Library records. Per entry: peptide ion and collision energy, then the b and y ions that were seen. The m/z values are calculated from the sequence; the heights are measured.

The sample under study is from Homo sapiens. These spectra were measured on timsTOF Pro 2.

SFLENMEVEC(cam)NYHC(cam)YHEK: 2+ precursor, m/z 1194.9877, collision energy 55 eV
413.214: 999 (y3)
851.360: 720 (b7)
722.318: 653 (b6)
576.278: 647 (y4)
1538.615: 497 (y11)
1516.608: 463 (b12)
736.308: 452 (y5)
591.277: 435 (b5)
1150.474: 413 (y8)
1079.471: 396 (b9)
348.192: 335 (b3)
950.429: 329 (b8)
1310.504: 134 (y9)

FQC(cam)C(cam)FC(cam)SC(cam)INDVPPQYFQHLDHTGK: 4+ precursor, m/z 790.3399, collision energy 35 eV
1004.997: 999 (y17(2+))
784.386: 912 (y13(2+))
948.455: 800 (y16(2+))
833.920: 744 (y14(2+))
596.196: 658 (b4)
442.241: 571 (y4)
670.352: 565 (y6)
436.165: 552 (b3)
557.268: 540 (y5)
1245.601: 490 (y10)
1567.765: 416 (y13)
903.295: 335 (b6)
1150.357: 335 (b8)
935.469: 304 (y8)
743.264: 261 (b5)
1082.538: 223 (y9)

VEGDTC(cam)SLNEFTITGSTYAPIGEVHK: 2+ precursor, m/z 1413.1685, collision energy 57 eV
284.172: 999 (y2)
569.304: 507 (y5)
1359.690: 507 (y13)
749.277: 487 (b7)
779.441: 458 (y7)
1353.563: 453 (b12)
976.404: 340 (b9)
1258.643: 330 (y12)
1105.447: 226 (b10)
850.478: 172 (y8)
1013.541: 123 (y9)
1466.647: 113 (b13)

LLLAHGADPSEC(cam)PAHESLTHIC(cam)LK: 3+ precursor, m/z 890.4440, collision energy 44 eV
1061.488: 999 (y19(2+))
785.378: 859 (b15(2+))
783.382: 765 (y13(2+))
619.322: 754 (y10(2+))
791.441: 754 (b8)
703.366: 719 (y12(2+))
420.228: 707 (y3)
849.899: 596 (b16(2+))
997.459: 526 (y17(2+))
552.788: 409 (b11(2+))
1000.481: 286 (b19(2+))
340.259: 275 (b3)
548.355: 175 (b5)
1104.568: 152 (b11)

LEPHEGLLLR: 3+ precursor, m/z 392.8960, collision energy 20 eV
467.777: 999 (y8(2+))
419.251: 454 (y7(2+))
700.435: 334 (y6)
571.393: 268 (y5)
243.134: 204 (b2)
532.298: 198 (y9(2+))
401.287: 156 (y3)
837.494: 144 (y7)
477.246: 129 (b4)
776.394: 128 (b7)
514.371: 101 (y4)
445.243: 100 (b8(2+))
663.310: 98 (b6)

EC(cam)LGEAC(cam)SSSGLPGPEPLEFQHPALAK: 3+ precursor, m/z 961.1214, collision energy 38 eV
815.933: 999 (y15(2+))
1031.534: 958 (y20(2+))
738.896: 780 (y13(2+))
625.848: 680 (y11(2+))
589.229: 656 (b5)
1111.549: 656 (y21(2+))
872.475: 633 (y16(2+))
994.360: 603 (b9)
1138.414: 597 (b11)
636.383: 573 (y6)
944.502: 520 (y18(2+))
1240.100: 461 (y24(2+))
907.328: 360 (b8)
911.510: 360 (y8)
764.441: 284 (y7)
660.266: 248 (b6)
1251.498: 59 (b12)

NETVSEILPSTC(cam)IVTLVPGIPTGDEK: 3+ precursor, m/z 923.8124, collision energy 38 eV
913.463: 999 (y9)
773.368: 668 (b7)
457.235: 617 (y9(2+))
613.835: 447 (y12(2+))
506.769: 414 (y10(2+))
1125.615: 366 (y11)
942.493: 357 (y18(2+))
646.304: 353 (y6)
886.452: 276 (b8)
759.388: 244 (y7)
1070.536: 244 (b10)
1226.663: 228 (y12)
1012.531: 199 (y10)
1325.731: 196 (y13)
1171.584: 167 (b11)
660.284: 71 (b6)

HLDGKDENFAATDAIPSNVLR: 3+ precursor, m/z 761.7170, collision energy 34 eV
685.399: 999 (y6)
564.259: 395 (b10(2+))
599.778: 327 (b11(2+))
743.334: 303 (b14(2+))
707.815: 233 (b13(2+))
799.876: 217 (b15(2+))
1085.595: 209 (y10)
869.520: 204 (y8)
798.483: 202 (y7)
343.203: 193 (y6(2+))
588.346: 191 (y5)
1156.632: 189 (y11)
1073.542: 173 (y20(2+))
1198.549: 171 (b11)
984.547: 167 (y9)
909.406: 162 (b8)
1227.669: 123 (y12)

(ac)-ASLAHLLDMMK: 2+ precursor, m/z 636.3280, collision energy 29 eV
958.485: 999 (y8)
637.305: 672 (y5)
1071.569: 667 (y9)
201.087: 443 (b2)
635.351: 410 (b6)
314.171: 311 (b3)
1125.543: 311 (b10)
522.267: 306 (b5)

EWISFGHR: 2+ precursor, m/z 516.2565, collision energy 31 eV
603.300: 999 (y5)
716.384: 518 (y6)
312.178: 467 (y2)
369.199: 453 (y3)
516.268: 355 (y4)
316.129: 255 (b2)
902.463: 241 (y7)

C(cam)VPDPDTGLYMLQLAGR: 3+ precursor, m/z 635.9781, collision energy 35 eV
788.445: 999 (y7)
544.320: 717 (y5)
951.508: 532 (y8)
717.874: 442 (y13(2+))
472.186: 387 (b4)
785.313: 333 (b7)
842.335: 319 (b8)
1064.592: 297 (y9)
416.262: 246 (y4)
955.419: 170 (b9)
1121.614: 159 (y10)
303.178: 94 (y3)
657.404: 65 (y6)
1434.741: 47 (y13)

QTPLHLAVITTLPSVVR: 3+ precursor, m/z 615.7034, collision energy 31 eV
557.341: 999 (y5)
588.343: 313 (b11(2+))
985.604: 295 (y9)
761.430: 232 (b7)
872.520: 222 (y8)
973.583: 222 (b9)
436.764: 185 (y8(2+))
230.114: 174 (b2)
1155.710: 167 (y11)
460.288: 146 (y4)
1084.672: 145 (y10)
577.309: 137 (b5)
670.425: 115 (y6)
771.472: 70 (y7)
860.499: 67 (b8)

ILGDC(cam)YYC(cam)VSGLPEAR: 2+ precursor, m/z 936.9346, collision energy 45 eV
729.389: 999 (y7)
988.488: 779 (y9)
1314.615: 661 (y11)
642.357: 632 (y6)
472.251: 583 (y4)
399.224: 563 (b4)
585.336: 480 (y5)
1045.412: 416 (b8)
885.381: 411 (b7)
1151.551: 411 (y10)
1288.534: 397 (b11)
559.254: 387 (b5)
828.457: 387 (y8)
1144.480: 309 (b9)
722.318: 181 (b6)
1401.618: 181 (b12)